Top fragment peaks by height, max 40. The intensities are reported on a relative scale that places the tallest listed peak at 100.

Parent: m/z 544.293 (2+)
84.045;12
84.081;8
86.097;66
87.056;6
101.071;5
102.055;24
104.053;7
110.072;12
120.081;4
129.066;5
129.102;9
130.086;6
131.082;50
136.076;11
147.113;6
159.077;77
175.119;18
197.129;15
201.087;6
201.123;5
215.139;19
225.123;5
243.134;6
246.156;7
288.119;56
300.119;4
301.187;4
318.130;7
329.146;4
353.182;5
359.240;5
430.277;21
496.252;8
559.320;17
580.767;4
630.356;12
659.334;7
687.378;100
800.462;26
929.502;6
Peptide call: SAEIGAEALAR [secure]
Formula: C45H78N14O17
Theoretical neutral mass: 1086.5669 Da
Bonds covered: 9 of 10
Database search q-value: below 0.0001
Source protein: Globin domain-containing protein (LOC127357144, A0A8P4KR17)
Protein positions: 36-46
Species: Dicentrarchus labrax
Precursor neutral mass: 1086.571 Da
Annotated peaks: 175.119 is y1 +R | 246.156 is y2 +A | 359.240 is y3 +L | 430.277 is y4 +A | 559.320 is y5 +E | 630.356 is y6 +A | 687.378 is y7 +G | 800.462 is y8 +I | 929.502 is y9 +E | 159.077 is b2 +SA | 288.119 is b3 +E | 131.082 is a2 | 101.071 is internal-GA-CO | 129.066 is internal-GA | 201.087 is internal-AE | 215.139 is internal-EI-CO | 225.123 is internal-EI-H2O | 243.134 is internal-EI | 329.146 is internal-GAEA | 84.045 is immonium E-H2O | 86.097 is immonium L/I | 102.055 is immonium E

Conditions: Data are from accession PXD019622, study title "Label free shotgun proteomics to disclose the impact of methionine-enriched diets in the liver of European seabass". The biological material was derived from Dicentrarchus labrax. Digestion protease: trypsin. Note that the instrument was Q Exactive.